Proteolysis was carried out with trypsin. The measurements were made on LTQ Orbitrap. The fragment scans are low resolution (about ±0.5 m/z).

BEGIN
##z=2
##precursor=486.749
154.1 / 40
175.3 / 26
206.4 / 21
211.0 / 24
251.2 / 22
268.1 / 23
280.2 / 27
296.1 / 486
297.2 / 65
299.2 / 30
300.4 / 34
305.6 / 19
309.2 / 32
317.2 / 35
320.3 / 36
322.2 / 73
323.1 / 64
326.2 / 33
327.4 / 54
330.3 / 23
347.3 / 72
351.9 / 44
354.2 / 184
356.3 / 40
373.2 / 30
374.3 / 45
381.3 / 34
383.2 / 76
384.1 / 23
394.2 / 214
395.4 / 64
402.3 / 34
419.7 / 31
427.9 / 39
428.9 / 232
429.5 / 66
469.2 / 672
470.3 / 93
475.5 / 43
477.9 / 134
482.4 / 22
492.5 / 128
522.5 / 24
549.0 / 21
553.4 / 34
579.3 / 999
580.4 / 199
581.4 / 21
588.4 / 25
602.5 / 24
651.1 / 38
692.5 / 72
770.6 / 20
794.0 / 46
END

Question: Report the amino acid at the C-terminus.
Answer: R, arginine.

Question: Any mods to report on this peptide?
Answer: Yes, specifically phosphorylation on S1.

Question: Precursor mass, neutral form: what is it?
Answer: The calculation (m/z − 1.00728) × 2 returns 971.483 Da.

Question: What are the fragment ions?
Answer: 175.3 -> y1, 296.1 -> b3-H3PO4, 322.2 -> y2, 383.2 -> b4-H3PO4, 384.1 -> b4-H3PO4 isotope, 394.2 -> b3, 395.4 -> b3 isotope, 477.9 -> precursor-H2O++, 492.5 -> y4, 553.4 -> b6-H3PO4, 579.3 -> y5, 580.4 -> y5 isotope

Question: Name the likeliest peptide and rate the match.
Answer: S(ph)LLSGLFR
Estimated confidence: confident, 99%

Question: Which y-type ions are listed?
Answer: y1, y2, y4 and y5.

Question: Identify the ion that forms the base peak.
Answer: The peak at m/z 579.3 belongs to y5, i.e. the last 5 residues (SGLFR), charge 1+.